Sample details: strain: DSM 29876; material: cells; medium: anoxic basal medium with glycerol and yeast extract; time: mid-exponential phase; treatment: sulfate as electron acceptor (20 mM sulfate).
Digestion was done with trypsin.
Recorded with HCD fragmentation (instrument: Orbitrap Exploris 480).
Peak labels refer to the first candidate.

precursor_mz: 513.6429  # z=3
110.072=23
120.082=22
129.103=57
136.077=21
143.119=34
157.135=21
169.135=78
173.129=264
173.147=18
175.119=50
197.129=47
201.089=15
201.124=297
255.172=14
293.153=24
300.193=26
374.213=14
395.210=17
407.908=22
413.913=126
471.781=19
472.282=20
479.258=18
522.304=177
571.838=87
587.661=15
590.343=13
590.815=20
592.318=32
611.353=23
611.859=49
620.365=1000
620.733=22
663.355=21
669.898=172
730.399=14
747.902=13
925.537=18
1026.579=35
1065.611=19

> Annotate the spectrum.
y1 at 175.119 | y3 at 374.213 | y8²⁺ at 471.781 | y9²⁺ at 522.304 | y10²⁺ at 571.838 | y11²⁺ at 620.365 | y11³⁺ at 413.913 | y12²⁺ at 669.898 | b2 at 201.124 | b3 at 300.193 | y9-NH3 at 1026.579 | a2 at 173.129 | internal VP-CO at 169.135 | internal VP at 197.129 | internal EA at 201.089 | y8²⁺ isotope at 472.282

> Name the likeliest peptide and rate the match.
SLVPVTGLLREAQR (prob. 99%)